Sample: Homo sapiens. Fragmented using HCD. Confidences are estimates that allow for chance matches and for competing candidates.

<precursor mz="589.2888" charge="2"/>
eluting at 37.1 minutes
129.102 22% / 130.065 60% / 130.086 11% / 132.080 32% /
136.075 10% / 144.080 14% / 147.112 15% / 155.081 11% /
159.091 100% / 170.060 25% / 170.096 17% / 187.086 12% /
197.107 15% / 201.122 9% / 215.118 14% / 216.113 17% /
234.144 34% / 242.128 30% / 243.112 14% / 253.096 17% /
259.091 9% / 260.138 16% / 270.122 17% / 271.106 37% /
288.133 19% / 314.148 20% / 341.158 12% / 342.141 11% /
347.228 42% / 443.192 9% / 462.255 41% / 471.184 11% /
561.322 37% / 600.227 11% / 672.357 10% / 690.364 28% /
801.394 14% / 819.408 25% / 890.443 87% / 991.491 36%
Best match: WTAEEVDLSK - 99%
Modifications: none | Formula: C52H80N12O19 | Mass error: -2.7 ppm | Explained intensity: 60% | Neutral mass: 1176.563 Da | Stretches of unproven order: none
Assigned peaks:
- 147.112: y1 +K
- 234.144: y2 +S
- 347.228: y3 +L
- 462.255: y4 +D
- 561.322: y5 +V
- 690.364: y6 +E
- 819.408: y7 +E
- 890.443: y8 +A
- 991.491: y9 +T
- 288.133: b2 +WT
- 129.102: y1-H2O
- 130.086: y1-NH3
- 672.357: y6-H2O
- 801.394: y7-H2O
- 270.122: b2-H2O
- 341.158: b3-H2O
- 260.138: a2
- 201.122: LS internal
- 259.091: EE internal
- 159.091: immonium W